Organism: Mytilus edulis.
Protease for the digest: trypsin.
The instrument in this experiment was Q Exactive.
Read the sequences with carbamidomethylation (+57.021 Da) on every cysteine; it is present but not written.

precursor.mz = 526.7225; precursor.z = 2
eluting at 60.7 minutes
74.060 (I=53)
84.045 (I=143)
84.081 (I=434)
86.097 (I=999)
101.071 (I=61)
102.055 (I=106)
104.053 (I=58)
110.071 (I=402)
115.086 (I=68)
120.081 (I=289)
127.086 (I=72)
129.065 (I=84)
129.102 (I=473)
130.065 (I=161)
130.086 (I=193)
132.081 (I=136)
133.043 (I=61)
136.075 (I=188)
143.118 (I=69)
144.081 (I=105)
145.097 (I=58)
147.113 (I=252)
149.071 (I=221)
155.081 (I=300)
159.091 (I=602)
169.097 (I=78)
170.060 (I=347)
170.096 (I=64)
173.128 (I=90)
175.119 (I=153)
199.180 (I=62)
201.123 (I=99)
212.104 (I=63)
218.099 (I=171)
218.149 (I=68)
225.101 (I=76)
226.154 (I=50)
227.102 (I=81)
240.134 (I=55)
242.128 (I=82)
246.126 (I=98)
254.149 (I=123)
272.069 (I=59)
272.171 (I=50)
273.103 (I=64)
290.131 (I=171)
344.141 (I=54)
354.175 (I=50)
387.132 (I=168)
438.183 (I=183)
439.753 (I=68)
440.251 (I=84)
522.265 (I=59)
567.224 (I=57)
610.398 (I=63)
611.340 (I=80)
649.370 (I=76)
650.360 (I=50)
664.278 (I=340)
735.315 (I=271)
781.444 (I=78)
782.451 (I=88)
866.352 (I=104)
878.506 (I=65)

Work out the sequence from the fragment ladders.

The neutral mass calculated from the precursor m/z 526.7225 and charge 2+ is 1051.430 Da.

y-ion series, C-terminus onward, starting at 19.018 (water plus a proton):
y1 147.113: +128.095 = K
y3 438.183: +291.070 = a gap that may be C(+57.02) + M (this step gives no order)
y4 567.224: +129.041 = E
y5 664.278: +97.054 = P
y6 735.315: +71.037 = A
y7 866.352: +131.037 = M
The whole peptide (MH+) lies 186.09 above the last y ion, matching W

Sequence with mass gaps: WMAPE<291.070>K.

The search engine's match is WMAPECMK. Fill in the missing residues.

291.070 Da is C(cam)M, whose residues add up to 291.071.
The peptide's calculated mass is 1051.429 Da.

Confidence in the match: firm, 99%
Annotation:
y1	147.113
y3	438.183
y4	567.224
y5	664.278
y6	735.315
y7	866.352
y1-H2O	129.102
y1-NH3	130.086
a2	290.131
int(PEC)	387.132
imm(E-H2O)	84.045
imm(K-NH3)	84.081
imm(E)	102.055
imm(M)	104.053
imm(C(cam))	133.043
imm(W)	159.091